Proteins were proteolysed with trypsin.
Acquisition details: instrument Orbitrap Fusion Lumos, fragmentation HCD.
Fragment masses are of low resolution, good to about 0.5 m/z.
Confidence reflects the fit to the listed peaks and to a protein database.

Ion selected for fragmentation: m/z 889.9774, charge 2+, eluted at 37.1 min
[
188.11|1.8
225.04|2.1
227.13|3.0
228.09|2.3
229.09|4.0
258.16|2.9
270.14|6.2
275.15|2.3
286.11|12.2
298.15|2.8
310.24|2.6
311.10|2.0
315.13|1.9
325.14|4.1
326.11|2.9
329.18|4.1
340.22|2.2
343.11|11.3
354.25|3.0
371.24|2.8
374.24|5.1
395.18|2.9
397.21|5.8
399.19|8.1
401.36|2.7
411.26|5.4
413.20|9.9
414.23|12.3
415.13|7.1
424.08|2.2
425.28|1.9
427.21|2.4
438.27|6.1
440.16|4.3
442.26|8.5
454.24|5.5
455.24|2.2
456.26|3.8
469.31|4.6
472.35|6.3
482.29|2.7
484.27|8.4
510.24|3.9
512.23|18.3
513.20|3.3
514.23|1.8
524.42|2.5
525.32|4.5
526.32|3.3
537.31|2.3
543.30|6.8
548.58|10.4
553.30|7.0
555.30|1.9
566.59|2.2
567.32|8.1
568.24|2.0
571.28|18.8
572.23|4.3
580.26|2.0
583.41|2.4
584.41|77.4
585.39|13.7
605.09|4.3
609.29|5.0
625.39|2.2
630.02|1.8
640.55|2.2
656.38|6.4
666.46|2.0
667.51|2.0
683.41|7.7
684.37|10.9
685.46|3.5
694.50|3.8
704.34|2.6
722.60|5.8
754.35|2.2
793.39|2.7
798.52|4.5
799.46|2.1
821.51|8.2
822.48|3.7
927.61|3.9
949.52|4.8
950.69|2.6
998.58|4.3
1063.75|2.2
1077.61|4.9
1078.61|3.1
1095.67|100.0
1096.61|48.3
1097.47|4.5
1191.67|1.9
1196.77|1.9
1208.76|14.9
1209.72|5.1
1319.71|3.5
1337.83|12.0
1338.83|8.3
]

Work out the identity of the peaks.
y2 275.15
b3 286.11
b4-H2O 325.14
b4 343.11
y3 374.24
a5 414.23
b5 442.26
y4-H2O 469.31
a6 543.30
y10(2+) 548.58
b6-H2O 553.30
y5-NH3 567.32
y5-NH3 iso1 568.24
b6 571.28
b6 iso1 572.23
y5 584.41
y5 iso1 585.39
a7 656.38
y6 683.41
b7 684.37
b7 iso1 685.46
y7 798.52
y7 iso1 799.46
y8 927.61
y9 998.58
y10-H2O 1077.61
y10 1095.67
y11-NH3 1191.67
y11 1208.76
y11 iso1 1209.72
y12-H2O 1319.71
y12 1337.83
y12 iso1 1338.83

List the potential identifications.
GDLGVEIPAEDVPLVQK (99%)